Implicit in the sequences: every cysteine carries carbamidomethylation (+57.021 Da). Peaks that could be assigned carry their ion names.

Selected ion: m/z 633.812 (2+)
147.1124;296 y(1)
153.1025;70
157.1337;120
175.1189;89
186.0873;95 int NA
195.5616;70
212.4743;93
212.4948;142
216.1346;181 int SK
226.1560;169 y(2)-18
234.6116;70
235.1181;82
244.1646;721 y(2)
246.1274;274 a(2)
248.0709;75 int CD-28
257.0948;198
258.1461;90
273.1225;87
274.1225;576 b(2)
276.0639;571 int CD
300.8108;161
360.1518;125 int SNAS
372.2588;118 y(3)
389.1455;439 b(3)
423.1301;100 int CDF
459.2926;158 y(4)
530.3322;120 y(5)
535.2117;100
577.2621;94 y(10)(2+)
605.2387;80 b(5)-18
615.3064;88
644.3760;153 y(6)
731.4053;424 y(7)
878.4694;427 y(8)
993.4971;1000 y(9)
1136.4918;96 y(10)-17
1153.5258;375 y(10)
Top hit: ICDFSNASKPK
Conf.: very high, 99%
Chemical formula: C54H87N15O18S; Calculated monoisotopic mass: 1265.6074 Da; Share of listed intensity explained: 82%; Backbone bonds with an ion: 10 of 10; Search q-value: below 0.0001; Protein: Peroxisomal multifunctional enzyme type 2 (Hsd17b4, P97852); Residues: 276-286; Taxon: Rattus norvegicus; Measured neutral mass: 1265.609 Da; Residues the ladder does not order: none

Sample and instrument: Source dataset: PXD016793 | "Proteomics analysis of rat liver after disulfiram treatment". Source species: Rattus norvegicus. Sample conditions: strain: Sprague-Dawley; material: liver; treatment: none (standard diet alone); dose: 0 mg/kg body weight; medium: standard diet; time: 12 weeks. The enzyme used for digestion was trypsin. MS/MS on Q Exactive, fragmentation by HCD.